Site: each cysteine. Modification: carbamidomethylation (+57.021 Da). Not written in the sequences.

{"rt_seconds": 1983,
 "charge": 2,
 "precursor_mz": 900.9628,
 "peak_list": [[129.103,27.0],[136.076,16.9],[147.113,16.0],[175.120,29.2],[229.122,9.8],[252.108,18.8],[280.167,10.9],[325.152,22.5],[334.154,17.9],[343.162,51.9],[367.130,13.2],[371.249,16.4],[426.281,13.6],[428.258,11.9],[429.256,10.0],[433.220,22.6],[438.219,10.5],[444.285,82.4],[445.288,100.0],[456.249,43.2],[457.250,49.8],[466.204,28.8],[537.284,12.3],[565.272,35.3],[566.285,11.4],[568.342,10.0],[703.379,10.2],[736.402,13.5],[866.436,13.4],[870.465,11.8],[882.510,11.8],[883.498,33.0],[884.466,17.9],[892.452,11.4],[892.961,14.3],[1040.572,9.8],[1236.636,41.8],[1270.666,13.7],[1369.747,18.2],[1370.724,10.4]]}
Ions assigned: y1 147.11 | y11 1236.64 | b2 252.11 | b3 367.13 | b4 466.20 | b5 565.27 | y1-H2O 129.10 | precursor-NH3^2+ 892.45 | imm(Y) 136.08 | precursor-NH3^2+ M+1 892.96
What it could be: {"HNDVVPTMAQGVLEYK": "about even", "HNDVVPTMAQGVIEYK": "about even"}
The sequence fits with Ile and with Leu.

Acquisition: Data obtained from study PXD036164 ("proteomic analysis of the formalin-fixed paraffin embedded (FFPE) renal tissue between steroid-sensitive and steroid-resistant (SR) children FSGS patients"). Organism of origin: Homo sapiens. Experimental condition: material: kidney biopsy, formalin-fixed paraffin-embedded; clinical group: focal segmental glomerulosclerosis (children). The peptides result from digestion with trypsin. Which instrument and fragmentation? Q Exactive HF and HCD.